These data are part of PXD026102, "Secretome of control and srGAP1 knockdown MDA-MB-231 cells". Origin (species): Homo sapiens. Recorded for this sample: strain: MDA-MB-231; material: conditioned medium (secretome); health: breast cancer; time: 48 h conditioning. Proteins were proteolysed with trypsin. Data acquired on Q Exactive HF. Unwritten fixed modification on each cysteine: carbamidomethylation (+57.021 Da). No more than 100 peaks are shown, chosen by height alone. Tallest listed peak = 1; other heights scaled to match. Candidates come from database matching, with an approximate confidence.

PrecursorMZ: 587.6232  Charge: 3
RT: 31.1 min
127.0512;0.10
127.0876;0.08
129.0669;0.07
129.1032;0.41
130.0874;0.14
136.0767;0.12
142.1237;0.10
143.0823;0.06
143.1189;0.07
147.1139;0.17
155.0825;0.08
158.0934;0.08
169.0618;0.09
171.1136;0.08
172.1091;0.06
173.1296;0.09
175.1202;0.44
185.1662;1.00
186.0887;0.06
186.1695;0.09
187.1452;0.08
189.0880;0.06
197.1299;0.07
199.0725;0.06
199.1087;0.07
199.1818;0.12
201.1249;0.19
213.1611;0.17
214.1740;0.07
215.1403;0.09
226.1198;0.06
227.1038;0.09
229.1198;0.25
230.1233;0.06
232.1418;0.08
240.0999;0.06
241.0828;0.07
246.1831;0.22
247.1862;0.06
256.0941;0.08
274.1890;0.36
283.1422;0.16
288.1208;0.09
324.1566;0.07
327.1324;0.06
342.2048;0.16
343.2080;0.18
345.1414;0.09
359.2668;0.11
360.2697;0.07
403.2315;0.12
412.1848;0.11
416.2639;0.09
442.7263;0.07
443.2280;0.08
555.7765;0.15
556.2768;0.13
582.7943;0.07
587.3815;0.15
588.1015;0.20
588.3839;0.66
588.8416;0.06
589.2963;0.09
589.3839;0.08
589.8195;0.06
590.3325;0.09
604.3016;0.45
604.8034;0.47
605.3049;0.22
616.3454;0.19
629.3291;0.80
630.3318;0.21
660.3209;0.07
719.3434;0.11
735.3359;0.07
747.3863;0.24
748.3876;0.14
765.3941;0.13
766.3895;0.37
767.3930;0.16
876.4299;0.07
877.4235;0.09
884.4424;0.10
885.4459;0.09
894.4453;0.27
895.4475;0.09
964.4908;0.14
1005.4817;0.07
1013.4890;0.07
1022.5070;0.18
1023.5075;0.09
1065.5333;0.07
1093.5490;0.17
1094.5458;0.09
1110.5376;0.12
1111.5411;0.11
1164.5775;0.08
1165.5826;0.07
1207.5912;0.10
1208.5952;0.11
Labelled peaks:
143.0823  b(2)
158.0934  y(1)-NH3
175.1202  y(1)
416.2639  y(3)
442.7263  y(7)^2
443.2280  y(7)^2+i
555.7765  y(9)^2
556.2768  y(9)^2+i
604.3016  y(10)^2
604.8034  y(10)^2+i
605.3049  y(10)^2+2i
616.3454  y(5)
747.3863  y(6)
748.3876  y(6)+i
884.4424  y(7)
885.4459  y(7)+i
1013.4890  y(8)
1110.5376  y(9)
1111.5411  y(9)+i
1207.5912  y(10)
1208.5952  y(10)+i
Candidate: AAPGQEPPEHMAELQR [secure, 99%]
Calculated monoisotopic mass: 1759.8312 Da | Share of listed intensity explained: 24% | Backbone bonds with an ion: 9 of 15 | Taxon: Homo sapiens | Precursor neutral mass: 1759.848 Da | Stretches of unproven order: P3-E6, A12-E13, L14-Q15